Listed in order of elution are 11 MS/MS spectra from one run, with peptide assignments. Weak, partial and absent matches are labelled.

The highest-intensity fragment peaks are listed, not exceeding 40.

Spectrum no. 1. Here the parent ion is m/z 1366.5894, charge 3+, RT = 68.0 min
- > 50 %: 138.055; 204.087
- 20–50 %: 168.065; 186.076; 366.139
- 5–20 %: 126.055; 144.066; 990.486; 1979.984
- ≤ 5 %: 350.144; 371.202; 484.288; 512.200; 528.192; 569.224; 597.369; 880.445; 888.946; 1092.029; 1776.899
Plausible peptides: {"FTC(+57.02)NQTTDVIIIHSK plus an N-glycan near 2321 Da; its composition is open": "90%"}
Fragment ions:
  204.087 oxonium HexNAc
  138.055 oxonium HexNAc fragment
  168.065 oxonium HexNAc-2H2O
  366.139 oxonium HexHexNAc
  186.076 oxonium HexNAc-H2O
  144.066 oxonium HexNAc fragment
  990.486 Y1 2+
  1979.984 Y1
  512.200 oxonium HexHexNAcFuc
  888.946 Y0 2+
  1092.029 Y2 2+
  371.202 y3
  1776.899 Y0
  484.288 y4
  528.192 oxonium Hex2HexNAc
  597.369 y5

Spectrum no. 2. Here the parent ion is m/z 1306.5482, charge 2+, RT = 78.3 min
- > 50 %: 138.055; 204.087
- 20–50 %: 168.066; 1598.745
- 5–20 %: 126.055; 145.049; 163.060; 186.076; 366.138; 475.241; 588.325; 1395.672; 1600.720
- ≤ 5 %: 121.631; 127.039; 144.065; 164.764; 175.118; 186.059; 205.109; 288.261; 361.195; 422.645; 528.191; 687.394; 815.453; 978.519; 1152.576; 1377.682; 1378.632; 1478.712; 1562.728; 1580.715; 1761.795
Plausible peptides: {"EN(+1216.42)SSYQVINWR": "90%"}
Fragment ions:
  204.087 oxonium HexNAc
  138.055 oxonium HexNAc fragment
  1598.745 Y1
  168.066 oxonium HexNAc-2H2O
  186.076 oxonium HexNAc-H2O
  366.138 oxonium HexHexNAc
  588.325 y4
  1395.672 Y0
  475.241 y3
  144.065 oxonium HexNAc fragment
  528.191 oxonium Hex2HexNAc
  175.118 y1
  815.453 y6
  687.394 y5
  1152.576 y9
  361.195 y2
  978.519 y7

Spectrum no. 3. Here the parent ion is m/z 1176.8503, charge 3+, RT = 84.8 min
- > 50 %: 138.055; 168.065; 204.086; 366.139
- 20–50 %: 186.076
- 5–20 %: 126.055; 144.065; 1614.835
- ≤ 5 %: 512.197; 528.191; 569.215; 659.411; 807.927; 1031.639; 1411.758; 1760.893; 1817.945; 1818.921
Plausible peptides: no reliable match

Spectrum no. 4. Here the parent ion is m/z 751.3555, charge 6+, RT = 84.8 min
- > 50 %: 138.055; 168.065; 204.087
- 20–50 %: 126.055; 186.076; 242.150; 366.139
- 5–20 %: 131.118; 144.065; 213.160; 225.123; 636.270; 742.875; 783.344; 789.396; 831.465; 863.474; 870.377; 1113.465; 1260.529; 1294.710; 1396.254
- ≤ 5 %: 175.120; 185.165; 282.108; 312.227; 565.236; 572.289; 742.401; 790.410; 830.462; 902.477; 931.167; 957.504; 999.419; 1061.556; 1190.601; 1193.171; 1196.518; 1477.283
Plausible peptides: no confident match

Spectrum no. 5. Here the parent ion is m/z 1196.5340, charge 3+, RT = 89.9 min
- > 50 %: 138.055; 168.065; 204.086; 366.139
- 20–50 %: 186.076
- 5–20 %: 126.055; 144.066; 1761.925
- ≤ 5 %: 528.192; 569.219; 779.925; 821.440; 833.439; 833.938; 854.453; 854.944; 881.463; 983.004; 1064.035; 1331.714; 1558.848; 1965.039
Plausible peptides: no peptide assigned

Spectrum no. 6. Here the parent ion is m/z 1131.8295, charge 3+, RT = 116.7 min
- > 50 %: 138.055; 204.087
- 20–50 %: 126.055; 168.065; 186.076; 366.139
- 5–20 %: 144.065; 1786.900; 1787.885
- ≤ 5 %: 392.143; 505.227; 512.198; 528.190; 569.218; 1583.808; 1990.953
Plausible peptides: no peptide assigned

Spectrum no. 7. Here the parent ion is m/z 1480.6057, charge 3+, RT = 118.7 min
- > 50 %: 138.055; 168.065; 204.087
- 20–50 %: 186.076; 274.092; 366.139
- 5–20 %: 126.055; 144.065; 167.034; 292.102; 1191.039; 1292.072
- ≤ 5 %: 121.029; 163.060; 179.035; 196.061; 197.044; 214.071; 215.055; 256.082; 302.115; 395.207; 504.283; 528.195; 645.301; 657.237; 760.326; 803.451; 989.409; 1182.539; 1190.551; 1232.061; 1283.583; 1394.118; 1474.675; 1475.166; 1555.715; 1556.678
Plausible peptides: {"FKLDWLGNC(+57.02)SGLNDDSYGYR, glycosylated (about 2060 Da of glycan, composition uncertain)": "90%"}
Fragment ions:
  138.055 oxonium HexNAc fragment
  204.087 oxonium HexNAc
  168.065 oxonium HexNAc-2H2O
  366.139 oxonium HexHexNAc
  274.092 oxonium NeuAc-H2O
  186.076 oxonium HexNAc-H2O
  292.102 oxonium NeuAc
  1292.072 Y1 2+
  144.065 oxonium HexNAc fragment
  645.301 y5
  1190.551 Y0 2+
  760.326 y6
  528.195 oxonium Hex2HexNAc
  657.237 oxonium HexHexNAcNeuAc
  803.451 b6
  395.207 y3
  302.115 int(DW)
  989.409 y8
  504.283 b4

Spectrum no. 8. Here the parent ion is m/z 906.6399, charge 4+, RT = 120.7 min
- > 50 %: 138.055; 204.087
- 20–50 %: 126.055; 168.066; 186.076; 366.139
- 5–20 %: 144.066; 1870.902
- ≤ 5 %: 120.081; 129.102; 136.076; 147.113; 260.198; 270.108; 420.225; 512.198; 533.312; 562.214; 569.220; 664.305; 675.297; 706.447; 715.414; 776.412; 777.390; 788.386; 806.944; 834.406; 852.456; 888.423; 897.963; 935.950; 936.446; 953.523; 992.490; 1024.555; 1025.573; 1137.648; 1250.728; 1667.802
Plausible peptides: {"FSLVNDSEGWLC(+57.02)IK with an N-glycan of about 1956 Da, composition not settled": "90%"}
Fragment ions:
  204.087 oxonium HexNAc
  138.055 oxonium HexNAc fragment
  168.066 oxonium HexNAc-2H2O
  366.139 oxonium HexHexNAc
  186.076 oxonium HexNAc-H2O
  144.066 oxonium HexNAc fragment
  1870.902 Y1
  1667.802 Y0
  834.406 Y0 2+
  936.446 Y1 2+ iso1
  120.081 imm F
  147.113 y1
  420.225 y3
  776.412 y6
  992.490 y8
  935.950 Y1 2+
  512.198 oxonium HexHexNAcFuc
  533.312 y4
  129.102 y1-H2O
  260.198 y2
  888.423 y7-NH3

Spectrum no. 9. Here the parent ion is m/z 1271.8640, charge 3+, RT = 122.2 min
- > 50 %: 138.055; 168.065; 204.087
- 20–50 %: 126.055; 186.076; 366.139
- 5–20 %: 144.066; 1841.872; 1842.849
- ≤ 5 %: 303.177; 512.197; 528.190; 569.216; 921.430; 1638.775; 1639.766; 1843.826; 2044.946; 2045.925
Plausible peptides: no reliable match

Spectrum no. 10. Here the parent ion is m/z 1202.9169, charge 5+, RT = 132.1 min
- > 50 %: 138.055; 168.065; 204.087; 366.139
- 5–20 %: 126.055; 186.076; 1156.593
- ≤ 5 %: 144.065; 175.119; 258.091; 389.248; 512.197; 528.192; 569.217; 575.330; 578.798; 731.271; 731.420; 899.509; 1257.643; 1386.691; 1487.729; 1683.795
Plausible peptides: no confident match

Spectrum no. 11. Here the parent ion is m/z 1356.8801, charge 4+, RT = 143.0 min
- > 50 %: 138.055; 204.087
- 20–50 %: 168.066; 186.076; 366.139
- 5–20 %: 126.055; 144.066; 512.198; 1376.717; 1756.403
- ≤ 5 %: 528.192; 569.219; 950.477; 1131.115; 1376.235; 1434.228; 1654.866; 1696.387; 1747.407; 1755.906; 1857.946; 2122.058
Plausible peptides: not identified

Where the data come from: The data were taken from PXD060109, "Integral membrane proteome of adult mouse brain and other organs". The analysed material came from Mus musculus. Recorded for this sample: genotype: wild type; material: kidney; extract: integral membrane fraction (carbonate-extracted); time: adult. Proteins were digested with trypsin.